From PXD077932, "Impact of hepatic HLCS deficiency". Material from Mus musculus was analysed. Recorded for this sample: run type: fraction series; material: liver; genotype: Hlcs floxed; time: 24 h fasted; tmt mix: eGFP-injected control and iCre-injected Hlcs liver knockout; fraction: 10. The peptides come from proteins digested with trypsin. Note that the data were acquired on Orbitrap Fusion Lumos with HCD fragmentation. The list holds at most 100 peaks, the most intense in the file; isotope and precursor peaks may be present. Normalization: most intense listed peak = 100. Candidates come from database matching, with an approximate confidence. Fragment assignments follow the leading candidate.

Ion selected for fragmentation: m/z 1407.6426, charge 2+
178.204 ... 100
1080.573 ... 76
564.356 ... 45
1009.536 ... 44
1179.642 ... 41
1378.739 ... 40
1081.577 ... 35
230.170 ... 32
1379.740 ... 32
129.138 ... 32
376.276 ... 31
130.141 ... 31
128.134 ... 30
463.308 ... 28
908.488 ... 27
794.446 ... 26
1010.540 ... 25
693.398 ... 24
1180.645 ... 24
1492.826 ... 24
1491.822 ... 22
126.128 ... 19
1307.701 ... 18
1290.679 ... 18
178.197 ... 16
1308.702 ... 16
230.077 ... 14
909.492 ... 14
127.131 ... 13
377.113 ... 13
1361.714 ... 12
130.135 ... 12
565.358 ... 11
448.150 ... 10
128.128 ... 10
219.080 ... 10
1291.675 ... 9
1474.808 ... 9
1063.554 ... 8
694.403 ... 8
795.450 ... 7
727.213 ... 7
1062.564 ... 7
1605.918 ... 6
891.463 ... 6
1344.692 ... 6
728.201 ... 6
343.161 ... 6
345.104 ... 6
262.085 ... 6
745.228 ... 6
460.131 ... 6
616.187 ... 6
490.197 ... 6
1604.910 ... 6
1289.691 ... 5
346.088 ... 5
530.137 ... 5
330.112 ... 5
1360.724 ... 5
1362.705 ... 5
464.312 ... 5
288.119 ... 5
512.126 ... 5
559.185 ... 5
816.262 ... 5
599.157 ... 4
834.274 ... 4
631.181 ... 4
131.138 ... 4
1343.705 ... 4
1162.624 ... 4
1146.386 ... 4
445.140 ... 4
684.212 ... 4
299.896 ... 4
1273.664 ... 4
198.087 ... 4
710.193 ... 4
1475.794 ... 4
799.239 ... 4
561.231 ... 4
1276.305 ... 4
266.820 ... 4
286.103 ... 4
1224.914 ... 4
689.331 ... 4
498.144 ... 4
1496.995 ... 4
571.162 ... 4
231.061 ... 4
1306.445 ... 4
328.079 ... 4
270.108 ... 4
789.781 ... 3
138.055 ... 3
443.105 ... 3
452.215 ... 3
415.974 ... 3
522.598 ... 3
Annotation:
* 376.28 = y1
* 463.31 = y2
* 564.36 = y3
* 693.40 = y4
* 794.45 = y5
* 908.49 = y6
* 1009.54 = y7
* 1080.57 = y8
* 1179.64 = y9
* 1307.70 = y10
* 1378.74 = y11
* 1491.82 = y12
* 1604.91 = y13
* 230.08 = b2
* 345.10 = b3
* 460.13 = b4
* 834.27 = b8
* 891.46 = y6-NH3
* 1062.56 = y8-H2O
* 1063.55 = y8-NH3
* 1162.62 = y9-NH3
* 1289.69 = y10-H2O
* 1290.68 = y10-NH3
* 1360.72 = y11-H2O
* 1361.71 = y11-NH3
* 1474.81 = y12-NH3
* 328.08 = b3-NH3
* 443.11 = b4-NH3
* 530.14 = b5-NH3
* 616.19 = b6-H2O
* 745.23 = b7-H2O
* 816.26 = b8-H2O
* 1146.39 = b11-CH4SO
* 1306.45 = b12-NH3
* 219.08 = int AM[Oxidation]
* 231.06 = int DD
* 262.09 = int M[Oxidation]N
* 270.11 = int SEA-H2O
* 288.12 = int SEA
* 343.16 = int NDI
* 346.09 = int DDD
* 377.11 = int M[Oxidation]ND
* 448.15 = int AM[Oxidation]ND
* 490.20 = int M[Oxidation]NDI
* 230.17 = cleaved tag
* 126.13 = tag reporter
* 127.13 = tag reporter
* 128.13 = tag reporter
* 128.13 = tag reporter
* 129.14 = tag reporter
* 130.14 = tag reporter
* 130.14 = tag reporter
* 131.14 = tag reporter
* 464.31 = y2 iso1
* 565.36 = y3 iso1
* 694.40 = y4 iso1
* 795.45 = y5 iso1
* 909.49 = y6 iso1
* 1010.54 = y7 iso1
* 1081.58 = y8 iso1
* 1180.65 = y9 iso1
* 1291.68 = y10-NH3 iso1
* 1308.70 = y10 iso1
* 1379.74 = y11 iso1
* 1492.83 = y12 iso1
* 1605.92 = y13 iso1
Possible peptides: {"NDDDSSEAM[Oxidation]NDILAQVATNTETSK[TMT6plex]": "99%"}
Mods: oxidation on M9 and a TMT 6/10/11-plex tag on K24
Molecular formula: C109[13C]4H185N30[15N]O50S
Theoretical neutral mass: 2813.2712 Da
Precursor error: -0.2 ppm
Matched intensity: 81%
Cleavages seen: 17 of 23
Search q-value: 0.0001
Protein match: AP-1 complex subunit gamma-1 (Ap1g1, P22892)
Protein positions: 259-282
Protein's organism: Mus musculus
Stretches of unproven order: N1-D2, S5-A8, M9-D11